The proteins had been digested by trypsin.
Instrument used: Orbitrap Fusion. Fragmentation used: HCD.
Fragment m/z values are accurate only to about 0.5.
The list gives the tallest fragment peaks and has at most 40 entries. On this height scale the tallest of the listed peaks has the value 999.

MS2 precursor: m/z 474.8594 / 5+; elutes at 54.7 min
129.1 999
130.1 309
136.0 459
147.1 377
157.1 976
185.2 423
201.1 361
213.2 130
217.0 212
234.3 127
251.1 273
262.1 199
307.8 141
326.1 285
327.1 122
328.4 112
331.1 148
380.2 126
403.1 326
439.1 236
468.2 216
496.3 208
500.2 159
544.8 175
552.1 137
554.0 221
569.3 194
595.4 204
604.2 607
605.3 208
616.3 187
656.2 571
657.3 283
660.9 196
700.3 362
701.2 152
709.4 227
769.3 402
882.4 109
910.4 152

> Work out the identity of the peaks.
147.1 -> y1, 331.1 -> y3, 468.2 -> y4, 569.3 -> y5, 656.2 -> y6, 769.3 -> y7, 882.4 -> y8, 185.2 -> b2, 129.1 -> y1-H2O, 157.1 -> a2, 201.1 -> b4 2+ or y2-NH3, 136.0 -> Imm-Y, 657.3 -> y6 isotope

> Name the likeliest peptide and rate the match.
ALTDYKAELRDDPIISTHLAK
Estimated confidence: 0.99